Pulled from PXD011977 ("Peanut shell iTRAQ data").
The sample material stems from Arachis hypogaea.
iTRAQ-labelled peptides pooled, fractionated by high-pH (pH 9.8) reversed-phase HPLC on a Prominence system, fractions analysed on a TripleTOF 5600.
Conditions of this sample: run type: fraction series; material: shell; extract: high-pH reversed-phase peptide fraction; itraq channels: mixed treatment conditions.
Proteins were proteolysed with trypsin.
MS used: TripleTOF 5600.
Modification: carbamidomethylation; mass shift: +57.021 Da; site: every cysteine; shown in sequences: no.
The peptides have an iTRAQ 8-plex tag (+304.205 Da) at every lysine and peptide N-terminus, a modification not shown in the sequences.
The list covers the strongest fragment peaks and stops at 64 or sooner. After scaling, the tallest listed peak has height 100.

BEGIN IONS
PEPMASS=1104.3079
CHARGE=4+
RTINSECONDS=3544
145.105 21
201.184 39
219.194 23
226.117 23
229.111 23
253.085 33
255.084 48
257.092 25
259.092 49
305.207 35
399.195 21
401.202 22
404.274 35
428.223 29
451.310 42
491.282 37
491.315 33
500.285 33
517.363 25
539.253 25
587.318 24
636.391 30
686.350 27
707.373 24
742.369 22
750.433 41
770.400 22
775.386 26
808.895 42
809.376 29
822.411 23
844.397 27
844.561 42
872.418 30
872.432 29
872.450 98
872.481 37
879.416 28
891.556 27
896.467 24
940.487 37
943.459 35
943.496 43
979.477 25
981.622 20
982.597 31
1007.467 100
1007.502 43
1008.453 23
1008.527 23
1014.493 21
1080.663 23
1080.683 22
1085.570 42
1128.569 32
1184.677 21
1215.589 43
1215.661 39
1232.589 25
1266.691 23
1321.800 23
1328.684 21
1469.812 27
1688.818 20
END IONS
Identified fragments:
500.285 y4
587.318 y5 +S
775.386 y7 +TS
872.450 y8 +P
943.496 y9 +A
1128.569 y11 +NA
1215.589 y12 +S
1328.684 y13 +L
707.373 b3 +WTD
879.416 b5 +DG
1007.467 b6 +Q
1232.589 b8 +PQ
979.477 a6
Match: WTDDGQPQGGAQAAAIAQAVEEQFLAQLSNAAPTSSPVER
ID confidence: 90%
Elemental formula: C183[13C]7H297N54[15N]O66 | Calculated mass: 4413.1780 Da | Precursor mass error: +5.5 ppm